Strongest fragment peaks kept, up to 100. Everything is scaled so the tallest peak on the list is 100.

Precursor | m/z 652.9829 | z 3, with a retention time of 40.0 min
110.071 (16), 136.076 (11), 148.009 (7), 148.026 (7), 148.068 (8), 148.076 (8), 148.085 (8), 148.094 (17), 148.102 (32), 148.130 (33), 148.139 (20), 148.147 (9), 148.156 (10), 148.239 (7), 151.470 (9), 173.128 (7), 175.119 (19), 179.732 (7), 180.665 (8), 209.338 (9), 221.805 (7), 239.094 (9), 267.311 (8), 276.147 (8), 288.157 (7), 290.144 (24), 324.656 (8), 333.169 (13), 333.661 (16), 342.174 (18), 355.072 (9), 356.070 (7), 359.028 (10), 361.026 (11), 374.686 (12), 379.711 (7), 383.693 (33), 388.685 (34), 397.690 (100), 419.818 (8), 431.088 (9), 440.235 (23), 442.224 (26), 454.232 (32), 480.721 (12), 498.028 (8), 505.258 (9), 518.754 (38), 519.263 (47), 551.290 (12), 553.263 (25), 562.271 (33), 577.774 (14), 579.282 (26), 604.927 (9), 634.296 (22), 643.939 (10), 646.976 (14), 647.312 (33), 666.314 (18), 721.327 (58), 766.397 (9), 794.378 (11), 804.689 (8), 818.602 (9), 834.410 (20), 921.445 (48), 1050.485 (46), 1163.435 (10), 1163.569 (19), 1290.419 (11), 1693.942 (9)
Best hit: RGPMHSQLESLSDSWAR - 0.99
Molecular formula: C82H129N27O27S | Explained intensity: 59% | Bonds covered: 11 of 16 | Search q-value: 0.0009 | Observed mass: 1955.927 Da | Order taken from the database: R1-M4, S14-A16
Fragment annotation: 110.071 -> Imm-H, 175.119 -> y1, 288.157 -> internal SLS, 290.144 -> b5++, 324.656 -> b6-H2O++, 333.661 -> b6++, 388.685 -> b7-H2O++, 397.690 -> b7++, 442.224 -> b4, 454.232 -> b8++, 518.754 -> b9++, 519.263 -> y4, 551.290 -> a5, 553.263 -> b10-H2O++, 562.271 -> b10++, 579.282 -> b5, 634.296 -> y5, 646.976 -> precursor-H2O+++, 647.312 -> precursor-NH3+++, 666.314 -> b6, 721.327 -> y6, 794.378 -> b7, 834.410 -> y7, 921.445 -> y8, 1050.485 -> y9, 1163.569 -> y10

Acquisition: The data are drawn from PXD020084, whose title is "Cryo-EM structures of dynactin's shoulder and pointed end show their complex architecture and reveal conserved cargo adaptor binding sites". Sample species: Homo sapiens. Experimental condition: run type: fraction series; material: purified dynactin complex from brain; treatment: BS3 crosslinking; dose: 1.5 mM BS3; time: 2 hours crosslinking at 4 °C; extract: strong cation exchange crosslink enrichment; fraction: SCX fractions 22-23. Peptides were generated by digestion with trypsin. Analysis was carried out on Orbitrap Fusion Lumos.